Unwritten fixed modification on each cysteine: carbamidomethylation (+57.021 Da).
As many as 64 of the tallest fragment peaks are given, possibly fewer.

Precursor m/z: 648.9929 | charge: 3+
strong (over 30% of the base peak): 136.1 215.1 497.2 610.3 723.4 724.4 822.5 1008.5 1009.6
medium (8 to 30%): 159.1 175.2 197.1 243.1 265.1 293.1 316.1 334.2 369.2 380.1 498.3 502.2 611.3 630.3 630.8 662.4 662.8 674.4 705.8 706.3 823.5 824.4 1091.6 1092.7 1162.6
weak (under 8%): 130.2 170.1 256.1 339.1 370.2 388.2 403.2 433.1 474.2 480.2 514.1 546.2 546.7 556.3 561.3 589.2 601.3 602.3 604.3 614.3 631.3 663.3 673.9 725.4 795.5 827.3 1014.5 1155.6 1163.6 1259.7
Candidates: {"EIYESPAM[+15.9949]WVLIQGHR": 0.99}
Chemical formula: C88H133N23O25S; Cleavages seen: 12 of 15; Source protein: Argininosuccinate synthase (argG, Q117P0); Protein positions: 272-287; Stretches of unproven order: E1-I2, Y3-E4, G14-H15
Ion assignments: 136.1: imm. Y | 159.1: imm. W | 175.2: y1 | 215.1: a2 | 243.1: b2 | 369.2: y3 | 370.2: y3 isotope | 388.2: b3-H2O | 480.2: y4-NH3 | 497.2: y4 | 498.3: y4 isotope | 604.3: b5-H2O | 610.3: y5 | 611.3: y5 isotope | 614.3: y10 2+ | 662.8: y11 2+ | 705.8: y12 2+ | 723.4: y6 | 724.4: y6 isotope | 822.5: y7 | 823.5: y7 isotope | 1008.5: y8 | 1009.6: y8 isotope | 1155.6: y9

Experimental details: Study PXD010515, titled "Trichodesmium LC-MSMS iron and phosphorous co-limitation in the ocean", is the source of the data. The sample was taken from Trichodesmium erythraeum IMS101. Proteins were digested with trypsin. Data acquired on Orbitrap Fusion. Fragment m/z values are accurate only to about 0.5.